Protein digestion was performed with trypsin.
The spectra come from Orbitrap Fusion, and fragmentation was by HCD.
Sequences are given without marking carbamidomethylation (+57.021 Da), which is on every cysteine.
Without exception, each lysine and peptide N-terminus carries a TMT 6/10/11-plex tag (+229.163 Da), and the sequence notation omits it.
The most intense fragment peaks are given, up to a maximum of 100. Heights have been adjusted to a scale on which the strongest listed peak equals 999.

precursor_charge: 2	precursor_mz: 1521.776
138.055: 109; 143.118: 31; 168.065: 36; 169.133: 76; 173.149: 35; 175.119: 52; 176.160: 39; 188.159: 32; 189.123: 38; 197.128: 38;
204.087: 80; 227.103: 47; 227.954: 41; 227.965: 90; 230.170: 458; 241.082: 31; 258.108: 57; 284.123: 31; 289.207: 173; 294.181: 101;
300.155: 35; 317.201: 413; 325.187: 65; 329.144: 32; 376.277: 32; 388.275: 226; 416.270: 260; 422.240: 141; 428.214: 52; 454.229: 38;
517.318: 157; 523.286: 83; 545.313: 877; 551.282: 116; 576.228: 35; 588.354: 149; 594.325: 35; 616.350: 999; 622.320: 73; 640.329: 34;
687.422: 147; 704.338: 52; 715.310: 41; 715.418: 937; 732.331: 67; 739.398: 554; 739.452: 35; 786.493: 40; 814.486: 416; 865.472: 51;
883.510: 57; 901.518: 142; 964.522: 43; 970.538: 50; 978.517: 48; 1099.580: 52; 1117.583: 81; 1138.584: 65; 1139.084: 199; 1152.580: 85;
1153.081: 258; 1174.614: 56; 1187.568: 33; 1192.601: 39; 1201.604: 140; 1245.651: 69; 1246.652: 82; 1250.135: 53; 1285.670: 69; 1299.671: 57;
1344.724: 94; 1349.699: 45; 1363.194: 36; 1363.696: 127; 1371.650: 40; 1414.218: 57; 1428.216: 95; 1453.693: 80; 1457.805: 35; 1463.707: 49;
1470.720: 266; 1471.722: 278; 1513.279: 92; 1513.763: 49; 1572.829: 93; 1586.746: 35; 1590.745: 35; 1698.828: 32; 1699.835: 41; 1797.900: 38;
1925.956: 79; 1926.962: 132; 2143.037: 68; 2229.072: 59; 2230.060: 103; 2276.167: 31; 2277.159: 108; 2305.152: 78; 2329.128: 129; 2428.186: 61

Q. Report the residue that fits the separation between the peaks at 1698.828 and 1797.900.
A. Observed difference: 99.072. Matching residue: valine (V). Residue mass: 99.068.

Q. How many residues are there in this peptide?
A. 27 residues in total.

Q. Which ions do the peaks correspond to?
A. 616.350 [b4], 715.418 [b5], 545.313 [b3], 739.398 [y7], 230.170 [cleaved tag], 814.486 [b6], 317.201 [b1], 1471.722 [y13+i], 1470.720 [y13], 416.270 [b2], 388.275 [a2], 289.207 [a1], 517.318 [a3], 588.354 [a4], 687.422 [a5], 901.518 [b7], 422.240 [int. PPVQ], 1926.962 [y18+i], 551.282 [int. PPVQE], 2230.060 [y21+i], 294.181 [int. PPV], 1344.724 [b12], 1572.829 [b14], 1152.580 [b20^2], 1246.652 [b11+i], 1117.583 [b9], 1453.693 [y13-17], 1925.956 [y18], 169.133 [int. PV-28], 622.320 [int. PPVQEA], 1245.651 [b11], 325.187 [int. PVQ], 2229.072 [y21], 883.510 [b7-18], 258.108 [int. QE], 1174.614 [b10], 428.214 [y4-18], 1099.580 [b9-18], 970.538 [b8-18], 227.103 [int. PE], 1699.835 [y15+i], 786.493 [a6], 1192.601 [b21-17^2], 189.123 [y2], 197.128 [int. PV], 454.229 [int. PVQE], 1797.900 [y16], 1363.194 [b24^2], 576.228 [int. PEGYE], 300.155 [y3-18], 1457.805 [b13], 329.144 [int. QEA], 1698.828 [y15], 284.123 [int. PEG]

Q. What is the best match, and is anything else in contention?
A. SVEAVVSSEGAVIDRPEGYEPPVQEAV (secure, 99%)

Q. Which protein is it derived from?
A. Small ribosomal subunit protein eS1 (RpS3A, P55830), residues 242 to 268.

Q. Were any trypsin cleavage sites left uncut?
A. It has none.